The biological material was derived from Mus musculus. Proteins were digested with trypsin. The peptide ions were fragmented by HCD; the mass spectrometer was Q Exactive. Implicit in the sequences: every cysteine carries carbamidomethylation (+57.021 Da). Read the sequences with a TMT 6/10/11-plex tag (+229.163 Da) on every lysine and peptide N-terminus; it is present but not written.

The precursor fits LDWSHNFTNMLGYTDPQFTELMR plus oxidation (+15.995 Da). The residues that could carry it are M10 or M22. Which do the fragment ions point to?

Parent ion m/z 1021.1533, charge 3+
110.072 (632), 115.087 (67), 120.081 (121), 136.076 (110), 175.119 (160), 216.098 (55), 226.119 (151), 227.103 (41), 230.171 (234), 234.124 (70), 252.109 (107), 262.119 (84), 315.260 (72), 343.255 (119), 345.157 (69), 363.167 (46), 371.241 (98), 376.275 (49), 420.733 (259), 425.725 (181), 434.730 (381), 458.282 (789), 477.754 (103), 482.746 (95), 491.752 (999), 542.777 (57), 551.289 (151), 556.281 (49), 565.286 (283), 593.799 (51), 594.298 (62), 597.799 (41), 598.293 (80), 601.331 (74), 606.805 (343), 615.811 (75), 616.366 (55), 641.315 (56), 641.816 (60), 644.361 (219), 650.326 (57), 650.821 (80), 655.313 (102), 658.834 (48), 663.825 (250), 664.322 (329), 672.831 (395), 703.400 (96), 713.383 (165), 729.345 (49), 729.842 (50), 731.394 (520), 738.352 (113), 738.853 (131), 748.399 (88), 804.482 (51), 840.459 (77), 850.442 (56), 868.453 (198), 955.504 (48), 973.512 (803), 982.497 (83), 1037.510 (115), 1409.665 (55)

The site is M22: LDWSHNFTNMLGYTDPQFTELM(ox)R. M22 accounts for b10++ at 738.352 and y8 at 1037.510, which M10 cannot do.

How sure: firm, 98%
Marked peaks: 491.752 is b6++ | 973.512 is y8-CH4SO | 458.282 is b2 | 110.072 is Imm-H | 731.394 is b4 | 672.831 is b9++ | 434.730 is b5++ | 606.805 is b8-H2O++ | 664.322 is b9-NH3++ | 565.286 is b7++ | 663.825 is b9-H2O++ | 230.171 is tag ion | 644.361 is b3 | 868.453 is b5 | 425.725 is b5-H2O++ | 713.383 is b4-H2O | 175.119 is y1 | 226.119 is internal PQ | 738.853 is b10++ 13C | 120.081 is Imm-F | 343.255 is b1 | 1037.510 is y8 | 738.352 is b10++ | 136.076 is Imm-Y | 252.109 is internal HN | 371.241 is y3-CH4SO | 703.400 is a4 | 482.746 is b6-H2O++ | 748.399 is y6-CH4SO | 262.119 is internal NF | 982.497 is b6 | 840.459 is a5 | 615.811 is b8++ | 601.331 is y5-CH4SO | 315.260 is a1 | 234.124 is internal NF-CO | 345.157 is internal NFT-H2O | 850.442 is b5-H2O | 616.366 is a3 | 216.098 is internal TN | 1409.665 is y12-CH4SO | 729.842 is b10-NH3++ | 556.281 is b7-H2O++ | 729.345 is b10-H2O++ | 363.167 is internal NFT